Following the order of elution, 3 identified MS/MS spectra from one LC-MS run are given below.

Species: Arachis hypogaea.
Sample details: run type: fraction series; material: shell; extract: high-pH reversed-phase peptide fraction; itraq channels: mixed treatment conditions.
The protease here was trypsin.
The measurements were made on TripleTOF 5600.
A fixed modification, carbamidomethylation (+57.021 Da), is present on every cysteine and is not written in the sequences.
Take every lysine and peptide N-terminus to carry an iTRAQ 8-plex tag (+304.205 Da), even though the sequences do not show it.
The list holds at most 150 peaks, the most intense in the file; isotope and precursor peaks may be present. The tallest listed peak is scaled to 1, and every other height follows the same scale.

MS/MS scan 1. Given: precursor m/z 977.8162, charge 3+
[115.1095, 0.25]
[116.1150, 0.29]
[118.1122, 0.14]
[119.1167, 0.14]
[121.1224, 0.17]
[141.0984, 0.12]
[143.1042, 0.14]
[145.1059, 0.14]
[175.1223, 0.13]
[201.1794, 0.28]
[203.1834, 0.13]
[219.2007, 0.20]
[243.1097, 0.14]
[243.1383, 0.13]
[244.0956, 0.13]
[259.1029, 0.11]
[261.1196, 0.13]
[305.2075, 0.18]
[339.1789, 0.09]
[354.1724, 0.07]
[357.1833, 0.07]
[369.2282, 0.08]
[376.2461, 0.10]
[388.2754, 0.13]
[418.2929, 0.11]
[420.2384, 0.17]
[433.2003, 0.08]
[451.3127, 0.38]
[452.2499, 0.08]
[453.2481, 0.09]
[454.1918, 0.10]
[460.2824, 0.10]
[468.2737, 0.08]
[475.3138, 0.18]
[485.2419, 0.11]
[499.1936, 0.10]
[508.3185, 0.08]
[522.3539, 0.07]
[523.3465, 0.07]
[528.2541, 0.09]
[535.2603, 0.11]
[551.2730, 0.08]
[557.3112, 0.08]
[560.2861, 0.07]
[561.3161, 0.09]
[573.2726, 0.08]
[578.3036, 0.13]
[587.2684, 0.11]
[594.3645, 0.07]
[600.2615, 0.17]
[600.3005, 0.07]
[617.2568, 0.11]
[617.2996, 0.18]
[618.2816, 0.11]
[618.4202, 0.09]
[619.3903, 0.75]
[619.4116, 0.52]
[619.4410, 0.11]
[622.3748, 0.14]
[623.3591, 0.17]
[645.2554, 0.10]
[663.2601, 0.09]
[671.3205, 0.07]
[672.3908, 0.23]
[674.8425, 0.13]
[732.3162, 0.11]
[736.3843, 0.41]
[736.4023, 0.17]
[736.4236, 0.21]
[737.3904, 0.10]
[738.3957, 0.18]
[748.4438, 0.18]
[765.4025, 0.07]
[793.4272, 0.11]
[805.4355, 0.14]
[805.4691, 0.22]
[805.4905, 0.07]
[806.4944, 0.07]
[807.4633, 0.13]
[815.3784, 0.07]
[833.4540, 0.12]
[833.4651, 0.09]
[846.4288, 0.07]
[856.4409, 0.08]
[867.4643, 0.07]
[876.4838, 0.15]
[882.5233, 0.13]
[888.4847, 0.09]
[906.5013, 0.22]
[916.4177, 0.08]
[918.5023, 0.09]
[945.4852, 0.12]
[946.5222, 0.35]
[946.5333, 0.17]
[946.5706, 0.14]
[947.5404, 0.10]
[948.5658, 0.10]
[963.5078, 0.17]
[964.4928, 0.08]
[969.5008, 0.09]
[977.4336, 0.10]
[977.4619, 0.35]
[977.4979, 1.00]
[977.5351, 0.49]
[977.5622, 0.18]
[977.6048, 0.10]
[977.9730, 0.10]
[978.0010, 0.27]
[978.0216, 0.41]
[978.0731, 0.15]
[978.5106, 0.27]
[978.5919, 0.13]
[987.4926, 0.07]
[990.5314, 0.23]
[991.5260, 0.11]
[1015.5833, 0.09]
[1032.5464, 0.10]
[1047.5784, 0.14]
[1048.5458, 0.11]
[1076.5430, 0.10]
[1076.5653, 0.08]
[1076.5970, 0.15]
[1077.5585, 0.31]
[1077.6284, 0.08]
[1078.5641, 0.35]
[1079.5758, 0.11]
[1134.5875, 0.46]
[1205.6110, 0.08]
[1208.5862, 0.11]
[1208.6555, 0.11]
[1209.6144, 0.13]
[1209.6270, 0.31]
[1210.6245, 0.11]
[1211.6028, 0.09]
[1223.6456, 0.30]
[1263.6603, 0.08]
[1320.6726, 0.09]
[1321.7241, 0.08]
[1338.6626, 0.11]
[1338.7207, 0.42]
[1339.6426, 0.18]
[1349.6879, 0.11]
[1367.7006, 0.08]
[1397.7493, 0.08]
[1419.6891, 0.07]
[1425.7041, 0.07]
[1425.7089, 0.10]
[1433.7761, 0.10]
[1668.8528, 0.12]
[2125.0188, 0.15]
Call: M[Oxidation]GINPIMMSAGELESGNAGEPAK as its M+3 isotope (prob. 0.98)
Peak identities:
451.31  y1
522.35  y2
619.41  y3
748.44  y4
805.47  y5
876.48  y6
990.53  y7
1047.58  y8
1134.59  y9
1263.66  y10
1048.55  y18(2+)
452.25  b1
622.37  b3
736.40  b4
833.45  b5
946.53  b6
1077.56  b7
1208.59  b8
672.39  b4-CH4SO
882.52  b6-CH4SO
1349.69  b10-NH3
594.36  a3
243.11  int GNA
259.10  int SGN
305.21  intact tag
115.11  reporter ion
116.12  reporter ion
118.11  reporter ion
119.12  reporter ion
121.12  reporter ion
947.54  b6 M+1
991.53  y7 M+1
1078.56  b7 M+1
1079.58  b7 M+2

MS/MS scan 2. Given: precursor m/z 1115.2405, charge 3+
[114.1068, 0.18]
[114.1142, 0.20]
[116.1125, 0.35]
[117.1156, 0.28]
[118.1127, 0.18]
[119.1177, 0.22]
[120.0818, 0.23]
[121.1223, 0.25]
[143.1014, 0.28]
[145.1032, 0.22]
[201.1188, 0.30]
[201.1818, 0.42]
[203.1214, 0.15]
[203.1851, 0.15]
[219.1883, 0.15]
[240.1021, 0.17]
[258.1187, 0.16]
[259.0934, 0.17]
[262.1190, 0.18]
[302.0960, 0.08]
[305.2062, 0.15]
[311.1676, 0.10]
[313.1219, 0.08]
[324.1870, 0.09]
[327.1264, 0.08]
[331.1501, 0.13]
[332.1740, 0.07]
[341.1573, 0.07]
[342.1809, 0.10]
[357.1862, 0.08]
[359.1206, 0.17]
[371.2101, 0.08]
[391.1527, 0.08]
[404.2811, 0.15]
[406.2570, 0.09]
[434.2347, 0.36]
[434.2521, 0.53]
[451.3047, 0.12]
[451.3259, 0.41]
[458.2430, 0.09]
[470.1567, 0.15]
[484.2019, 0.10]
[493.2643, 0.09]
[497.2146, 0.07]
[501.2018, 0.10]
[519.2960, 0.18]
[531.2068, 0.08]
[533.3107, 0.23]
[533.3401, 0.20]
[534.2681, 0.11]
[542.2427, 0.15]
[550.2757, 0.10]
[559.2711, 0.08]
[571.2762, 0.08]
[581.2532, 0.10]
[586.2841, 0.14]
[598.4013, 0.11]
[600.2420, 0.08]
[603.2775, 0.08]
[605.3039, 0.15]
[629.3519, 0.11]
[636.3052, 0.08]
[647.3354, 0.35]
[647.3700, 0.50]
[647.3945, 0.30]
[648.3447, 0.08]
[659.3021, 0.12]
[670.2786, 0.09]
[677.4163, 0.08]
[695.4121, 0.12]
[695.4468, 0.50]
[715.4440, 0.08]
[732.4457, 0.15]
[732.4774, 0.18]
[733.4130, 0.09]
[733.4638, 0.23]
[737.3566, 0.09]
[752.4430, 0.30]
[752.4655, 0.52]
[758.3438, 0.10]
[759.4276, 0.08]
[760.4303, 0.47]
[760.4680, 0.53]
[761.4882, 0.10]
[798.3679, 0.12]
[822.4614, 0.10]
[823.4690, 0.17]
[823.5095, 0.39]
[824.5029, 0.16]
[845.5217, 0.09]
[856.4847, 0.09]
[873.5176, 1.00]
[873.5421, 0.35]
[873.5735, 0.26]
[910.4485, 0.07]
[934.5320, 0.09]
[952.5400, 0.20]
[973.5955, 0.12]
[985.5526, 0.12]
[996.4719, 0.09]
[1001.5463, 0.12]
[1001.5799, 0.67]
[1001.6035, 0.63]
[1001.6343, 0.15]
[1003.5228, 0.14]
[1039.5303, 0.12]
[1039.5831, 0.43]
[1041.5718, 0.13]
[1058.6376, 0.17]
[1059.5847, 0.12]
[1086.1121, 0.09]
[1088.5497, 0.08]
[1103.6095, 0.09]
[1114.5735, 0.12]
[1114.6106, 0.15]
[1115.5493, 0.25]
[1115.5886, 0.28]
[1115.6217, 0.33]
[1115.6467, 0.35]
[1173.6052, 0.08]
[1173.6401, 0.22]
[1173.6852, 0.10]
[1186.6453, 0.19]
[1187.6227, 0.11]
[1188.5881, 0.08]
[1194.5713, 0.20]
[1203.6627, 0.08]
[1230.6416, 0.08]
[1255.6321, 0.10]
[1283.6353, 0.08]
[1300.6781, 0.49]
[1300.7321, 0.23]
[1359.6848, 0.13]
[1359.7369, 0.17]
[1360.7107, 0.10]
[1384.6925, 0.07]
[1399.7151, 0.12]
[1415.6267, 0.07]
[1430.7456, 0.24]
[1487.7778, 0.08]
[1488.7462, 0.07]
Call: EVNLIQGN[Deamidated]GEAGSIEQVNFSEAGPFK (prob. 0.95)
Peak identities:
451.33  y1
598.40  y2
695.45  y3
752.47  y4
823.51  y5
952.54  y6
1039.58  y7
1186.65  y8
1300.68  y9
1399.72  y10
434.25  b1
533.31  b2
647.37  b3
760.47  b4
873.54  b5
1001.60  b6
1058.64  b7
1173.64  b8
1230.64  b9
1359.68  b10
1430.75  b11
1487.78  b12
934.53  y6-H2O
1283.64  y9-NH3
629.35  b3-H2O
856.48  b5-NH3
1041.57  b7-NH3
406.26  a1
973.60  a6
302.10  int N[Deamidated]GE
342.18  int QVN
359.12  int GN[Deamidated]GE
114.11  reporter ion
114.11  reporter ion
116.11  reporter ion
117.12  reporter ion
118.11  reporter ion
119.12  reporter ion
121.12  reporter ion
824.50  y5 M+1
1360.71  b10 M+1

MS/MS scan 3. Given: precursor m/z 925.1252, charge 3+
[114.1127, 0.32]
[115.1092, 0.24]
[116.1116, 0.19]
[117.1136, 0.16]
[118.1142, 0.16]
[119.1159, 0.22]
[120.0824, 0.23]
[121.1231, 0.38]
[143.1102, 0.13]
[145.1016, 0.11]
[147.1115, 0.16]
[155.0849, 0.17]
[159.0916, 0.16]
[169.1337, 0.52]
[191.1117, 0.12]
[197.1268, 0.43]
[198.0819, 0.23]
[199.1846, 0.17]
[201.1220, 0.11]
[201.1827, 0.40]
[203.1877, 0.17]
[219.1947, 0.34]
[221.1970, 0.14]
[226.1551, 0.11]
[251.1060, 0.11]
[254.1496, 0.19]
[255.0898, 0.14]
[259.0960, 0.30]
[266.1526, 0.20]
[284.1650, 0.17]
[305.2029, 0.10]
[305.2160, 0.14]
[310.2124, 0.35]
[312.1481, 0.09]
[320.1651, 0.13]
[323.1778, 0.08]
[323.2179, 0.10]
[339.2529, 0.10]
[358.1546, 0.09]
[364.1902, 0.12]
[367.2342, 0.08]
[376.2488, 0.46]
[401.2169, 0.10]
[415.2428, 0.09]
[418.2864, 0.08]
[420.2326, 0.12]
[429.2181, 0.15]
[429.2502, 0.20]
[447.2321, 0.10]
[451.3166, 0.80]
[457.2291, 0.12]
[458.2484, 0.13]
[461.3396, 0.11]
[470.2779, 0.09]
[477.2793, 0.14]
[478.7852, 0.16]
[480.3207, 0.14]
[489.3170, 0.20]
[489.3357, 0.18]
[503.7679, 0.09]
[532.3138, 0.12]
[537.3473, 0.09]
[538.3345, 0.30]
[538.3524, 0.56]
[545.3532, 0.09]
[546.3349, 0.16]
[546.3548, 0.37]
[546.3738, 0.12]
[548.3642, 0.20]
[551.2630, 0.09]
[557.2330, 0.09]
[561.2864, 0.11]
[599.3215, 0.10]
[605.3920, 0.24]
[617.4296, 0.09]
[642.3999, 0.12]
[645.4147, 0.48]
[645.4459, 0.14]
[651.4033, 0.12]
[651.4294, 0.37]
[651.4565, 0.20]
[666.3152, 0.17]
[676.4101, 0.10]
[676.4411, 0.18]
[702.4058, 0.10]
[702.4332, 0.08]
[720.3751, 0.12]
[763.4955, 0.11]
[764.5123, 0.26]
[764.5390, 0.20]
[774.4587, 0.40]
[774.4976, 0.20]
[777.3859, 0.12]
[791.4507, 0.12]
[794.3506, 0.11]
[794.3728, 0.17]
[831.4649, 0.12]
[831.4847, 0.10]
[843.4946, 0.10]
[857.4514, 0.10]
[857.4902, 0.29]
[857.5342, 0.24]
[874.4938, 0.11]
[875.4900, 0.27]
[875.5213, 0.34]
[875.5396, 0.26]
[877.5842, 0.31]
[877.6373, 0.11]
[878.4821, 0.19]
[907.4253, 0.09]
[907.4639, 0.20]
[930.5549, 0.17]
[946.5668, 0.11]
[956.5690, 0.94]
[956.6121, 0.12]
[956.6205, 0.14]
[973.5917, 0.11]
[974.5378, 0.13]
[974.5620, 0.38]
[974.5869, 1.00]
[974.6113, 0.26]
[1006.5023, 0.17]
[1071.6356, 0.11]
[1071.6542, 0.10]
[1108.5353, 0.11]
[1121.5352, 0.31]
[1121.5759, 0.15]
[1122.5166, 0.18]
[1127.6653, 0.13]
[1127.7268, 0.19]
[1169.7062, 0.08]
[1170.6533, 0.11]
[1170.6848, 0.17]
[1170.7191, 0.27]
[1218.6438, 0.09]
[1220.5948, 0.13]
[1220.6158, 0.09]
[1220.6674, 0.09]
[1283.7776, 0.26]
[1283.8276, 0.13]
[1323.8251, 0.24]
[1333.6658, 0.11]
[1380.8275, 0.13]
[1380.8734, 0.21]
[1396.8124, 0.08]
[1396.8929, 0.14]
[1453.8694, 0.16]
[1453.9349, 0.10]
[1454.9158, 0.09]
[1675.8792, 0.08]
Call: DMDQLVDVISSWMASN[Deamidated]AGPK (prob. 0.98)
Peak identities:
451.32  y1
226.16  y1(2+)
548.36  y2
605.39  y3
676.44  y4
791.45  y5
878.48  y6
777.39  y12(2+)
420.23  b1
551.26  b2
666.32  b3
794.37  b4
907.46  b5
1006.50  b6
1121.54  b7
1220.59  b8
1333.67  b9
774.46  y5-NH3
1675.88  b12-H2O
159.09  imm(W)
114.11  reporter ion
115.11  reporter ion
116.11  reporter ion
117.11  reporter ion
118.11  reporter ion
119.12  reporter ion